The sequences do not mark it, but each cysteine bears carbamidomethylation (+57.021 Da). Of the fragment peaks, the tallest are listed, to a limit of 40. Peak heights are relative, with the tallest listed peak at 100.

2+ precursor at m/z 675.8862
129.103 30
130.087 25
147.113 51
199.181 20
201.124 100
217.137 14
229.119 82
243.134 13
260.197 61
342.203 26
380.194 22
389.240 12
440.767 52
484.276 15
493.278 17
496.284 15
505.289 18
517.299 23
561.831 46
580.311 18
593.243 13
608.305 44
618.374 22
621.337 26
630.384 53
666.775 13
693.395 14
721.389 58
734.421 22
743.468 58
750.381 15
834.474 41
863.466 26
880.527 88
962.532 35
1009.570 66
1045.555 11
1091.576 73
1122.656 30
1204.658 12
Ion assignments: 147.11 [y1 +K], 260.20 [y2 +I], 389.24 [y3 +E], 517.30 [y4 +Q], 630.38 [y5 +L], 743.47 [y6 +L], 880.53 [y7 +H], 440.77 [y7^2+], 1009.57 [y8 +E], 505.29 [y8^2+], 1122.66 [y9 +L], 561.83 [y9^2+], 618.37 [y10^2+ +L], 229.12 [b2 +DL], 342.20 [b3 +L], 608.31 [b5 +EH], 721.39 [b6 +L], 834.47 [b7 +L], 962.53 [b8 +Q], 1091.58 [b9 +E], 1204.66 [b10 +I], 129.10 [y1-H2O], 130.09 [y1-NH3], 496.28 [y8-H2O^2+], 201.12 [a2], 580.31 [a5], 693.40 [a6], 243.13 [int(LE)], 380.19 [int(LEH)], 484.28 [int(LLQE)], 493.28 [int(LLEH)]
Best match: DLLEHLLQEIK - 99%
Formula: C61H103N15O19; Theoretical neutral mass: 1349.7555 Da; Precursor error: +1.8 ppm; Explained intensity: 88%; Bonds covered: 10 of 10; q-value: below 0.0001; Precursor neutral mass: 1349.758 Da; Order taken from the database: none

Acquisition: The sample is from Moorella thermoacetica ATCC 39073. Experimental condition: strain: ATCC 39073. Digestion was done with trypsin. The spectra come from Orbitrap Fusion Lumos, and fragmentation was by HCD.